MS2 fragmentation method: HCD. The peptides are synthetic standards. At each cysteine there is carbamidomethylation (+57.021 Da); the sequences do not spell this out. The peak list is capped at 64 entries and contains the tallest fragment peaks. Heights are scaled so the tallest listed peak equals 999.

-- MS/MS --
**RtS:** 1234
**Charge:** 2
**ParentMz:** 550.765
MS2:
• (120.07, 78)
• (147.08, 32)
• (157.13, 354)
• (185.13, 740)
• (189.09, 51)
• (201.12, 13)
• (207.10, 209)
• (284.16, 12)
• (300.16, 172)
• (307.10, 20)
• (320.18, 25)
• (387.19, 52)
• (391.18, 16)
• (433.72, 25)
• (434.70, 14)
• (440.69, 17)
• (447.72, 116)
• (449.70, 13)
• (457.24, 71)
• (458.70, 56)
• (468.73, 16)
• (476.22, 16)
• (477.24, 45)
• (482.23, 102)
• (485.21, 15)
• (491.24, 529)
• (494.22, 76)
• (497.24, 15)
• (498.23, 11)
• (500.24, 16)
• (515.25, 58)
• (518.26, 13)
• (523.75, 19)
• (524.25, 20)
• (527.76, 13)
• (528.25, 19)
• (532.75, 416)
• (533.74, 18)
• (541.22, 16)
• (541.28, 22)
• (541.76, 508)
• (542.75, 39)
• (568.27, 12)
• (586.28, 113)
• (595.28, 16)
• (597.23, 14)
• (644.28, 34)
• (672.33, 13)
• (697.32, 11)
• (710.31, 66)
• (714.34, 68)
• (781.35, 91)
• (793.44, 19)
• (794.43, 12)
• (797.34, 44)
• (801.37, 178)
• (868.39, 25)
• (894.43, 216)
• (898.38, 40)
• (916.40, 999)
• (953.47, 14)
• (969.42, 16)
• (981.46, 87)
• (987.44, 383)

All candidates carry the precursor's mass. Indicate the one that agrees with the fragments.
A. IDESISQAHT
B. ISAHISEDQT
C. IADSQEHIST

Answer C: IADSQEHIST. Per candidate, the matched b and y ions number 5 for A, 6 for B and 22 for C.

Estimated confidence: 0.99
What each peak is: y1 (120.07), y2 (207.10), y3 (320.18), y4 (457.24), y5 (586.28), y6 (714.34), y7 (801.37), y8 (916.40), y8(2+) (458.70), y9 (987.44), y9(2+) (494.22), b2 (185.13), b3 (300.16), b4 (387.19), b5 (515.25), b6 (644.28), b7 (781.35), b7(2+) (391.18), b8 (894.43), b8(2+) (447.72), b9 (981.46), b9(2+) (491.24), y2-H2O (189.09), y5-H2O (568.27), y6-NH3 (697.32), y8-H2O (898.38), y8-H2O(2+) (449.70), y9-H2O (969.42), y9-H2O(2+) (485.21), b5-H2O (497.24), b9-H2O(2+) (482.23), a2 (157.13), a9 (953.47), precursor-H2O(2+) (541.76), internal IS (201.12)